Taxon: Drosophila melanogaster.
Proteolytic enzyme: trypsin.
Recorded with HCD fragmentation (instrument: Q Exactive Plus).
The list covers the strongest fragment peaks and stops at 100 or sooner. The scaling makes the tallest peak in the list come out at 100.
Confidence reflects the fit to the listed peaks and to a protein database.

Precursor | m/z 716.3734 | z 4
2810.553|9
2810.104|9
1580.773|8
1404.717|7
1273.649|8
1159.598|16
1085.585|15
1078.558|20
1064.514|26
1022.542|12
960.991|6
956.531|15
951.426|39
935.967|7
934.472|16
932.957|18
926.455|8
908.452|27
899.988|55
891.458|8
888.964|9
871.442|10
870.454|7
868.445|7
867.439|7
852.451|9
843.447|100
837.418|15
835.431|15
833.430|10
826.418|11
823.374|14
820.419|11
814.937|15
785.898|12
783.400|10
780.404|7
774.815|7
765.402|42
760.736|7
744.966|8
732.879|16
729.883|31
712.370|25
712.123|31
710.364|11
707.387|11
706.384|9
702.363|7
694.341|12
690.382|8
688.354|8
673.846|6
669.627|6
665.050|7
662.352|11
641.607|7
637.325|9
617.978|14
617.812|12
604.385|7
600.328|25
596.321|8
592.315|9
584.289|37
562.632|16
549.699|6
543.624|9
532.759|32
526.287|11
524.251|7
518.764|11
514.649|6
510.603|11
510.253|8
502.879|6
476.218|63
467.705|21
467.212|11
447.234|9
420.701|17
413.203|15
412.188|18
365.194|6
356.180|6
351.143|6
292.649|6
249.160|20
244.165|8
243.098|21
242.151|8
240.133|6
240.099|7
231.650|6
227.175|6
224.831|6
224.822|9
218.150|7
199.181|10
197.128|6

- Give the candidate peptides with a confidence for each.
  LGGHNSEQQIIGVAGKNPIEHVHSQGR 0.99

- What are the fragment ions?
  m/z 199.181: internal II-CO
m/z 227.175: internal II
m/z 242.151: internal QI
m/z 292.649: y5^2
m/z 365.194: b4
m/z 412.188: b8^2
m/z 447.234: y4
m/z 467.212: b9-H2O^2
m/z 467.705: b9-NH3^2
m/z 476.218: b9^2
m/z 510.603: y14^3
m/z 524.251: b10-NH3^2
m/z 532.759: b10^2
m/z 543.624: y15^3
m/z 562.632: y16^3
m/z 584.289: y5
m/z 600.328: y17^3
m/z 617.812: b12^2
m/z 637.325: y11^2
m/z 673.846: y25^4
m/z 712.123: parent-NH3^4
m/z 712.370: parent-NH3^4+i
m/z 729.883: y13^2
m/z 765.402: y14^2
m/z 814.937: y15^2
m/z 820.419: y7
m/z 823.374: b8
m/z 833.430: y23^3
m/z 843.447: y16^2
m/z 852.451: b17^2
m/z 899.988: y17^2
m/z 951.426: b9
m/z 956.531: y18^2
m/z 1064.514: b10
m/z 1159.598: y10
m/z 1273.649: y11
m/z 1404.717: b14